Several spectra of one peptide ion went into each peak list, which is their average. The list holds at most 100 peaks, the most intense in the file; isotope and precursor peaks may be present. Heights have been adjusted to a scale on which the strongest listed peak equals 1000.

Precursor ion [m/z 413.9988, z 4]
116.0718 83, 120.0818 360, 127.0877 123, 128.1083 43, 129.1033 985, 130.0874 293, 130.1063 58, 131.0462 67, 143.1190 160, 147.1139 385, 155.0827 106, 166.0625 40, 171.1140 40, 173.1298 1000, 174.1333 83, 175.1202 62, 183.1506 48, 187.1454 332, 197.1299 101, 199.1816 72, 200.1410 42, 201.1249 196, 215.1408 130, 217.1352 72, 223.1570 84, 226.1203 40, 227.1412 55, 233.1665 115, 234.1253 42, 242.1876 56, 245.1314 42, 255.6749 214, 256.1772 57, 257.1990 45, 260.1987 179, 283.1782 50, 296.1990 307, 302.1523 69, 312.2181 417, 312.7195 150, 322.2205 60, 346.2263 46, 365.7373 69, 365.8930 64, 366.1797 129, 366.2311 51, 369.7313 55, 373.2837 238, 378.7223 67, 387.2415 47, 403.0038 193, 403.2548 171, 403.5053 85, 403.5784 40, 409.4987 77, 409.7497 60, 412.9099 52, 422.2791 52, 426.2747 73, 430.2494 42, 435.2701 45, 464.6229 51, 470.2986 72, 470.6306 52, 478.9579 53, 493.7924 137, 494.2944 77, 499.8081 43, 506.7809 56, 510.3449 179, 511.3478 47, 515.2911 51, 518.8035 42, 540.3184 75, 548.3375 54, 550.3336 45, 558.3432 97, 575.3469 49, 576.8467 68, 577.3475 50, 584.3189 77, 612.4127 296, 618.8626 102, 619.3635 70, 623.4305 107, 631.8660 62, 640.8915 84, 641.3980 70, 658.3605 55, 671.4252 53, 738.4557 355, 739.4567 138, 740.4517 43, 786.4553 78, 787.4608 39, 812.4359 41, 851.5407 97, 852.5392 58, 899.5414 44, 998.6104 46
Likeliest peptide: SLK[+43.9898]KGPFIDLHLLK (near certain)
Elemental formula: C78H129N19O20; Cleavages seen: 12 of 13; Protein: Small ribosomal subunit protein uS19 (rpsS, P0A7U3); Location: 4-17; Taxon: Escherichia coli
Matched peaks: 120.0818 [immonium F] | 127.0877 [internal-GP-CO] | 129.1033 [y1-H2O] | 130.0874 [y1-NH3] | 130.1063 [y1-H2O iso1] | 147.1139 [y1] | 155.0827 [internal-GP] | 173.1298 [a2] | 174.1333 [a2 iso1] | 187.1454 [y3^2] | 201.1249 [b2] | 217.1352 [internal-PF-CO] | 242.1876 [y2-H2O] | 245.1314 [internal-PF] | 255.6749 [y4^2] | 256.1772 [y4^2 iso1] | 260.1987 [y2] | 283.1782 [internal-KGP] | 302.1523 [internal-GPF] | 312.2181 [y5^2] | 312.7195 [y5^2 iso1] | 365.8930 [y9^3] | 366.1797 [internal-DLH] | 366.2311 [y9^3 iso1] | 369.7313 [y6^2] | 373.2837 [y3] | 409.4987 [precursor-H2O^4] | 409.7497 [precursor-NH3^4] | 426.2747 [y7^2] | 430.2494 [internal-KGPF] | 499.8081 [y8^2] | 506.7809 [b9-H2O^2] | 510.3449 [y4] | 511.3478 [y4 iso1] | 540.3184 [b5-H2O] | 548.3375 [y9^2] | 576.8467 [y10^2] | 577.3475 [y10^2 iso1] | 623.4305 [y5] | 640.8915 [y11^2] | 641.3980 [y11^2 iso1] | 738.4557 [y6] | 739.4567 [y6 iso1] | 740.4517 [y6 iso2] | 851.5407 [y7] | 852.5392 [y7 iso1] | 998.6104 [y8]

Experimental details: Biological source: Escherichia coli. Fragmentation: HCD.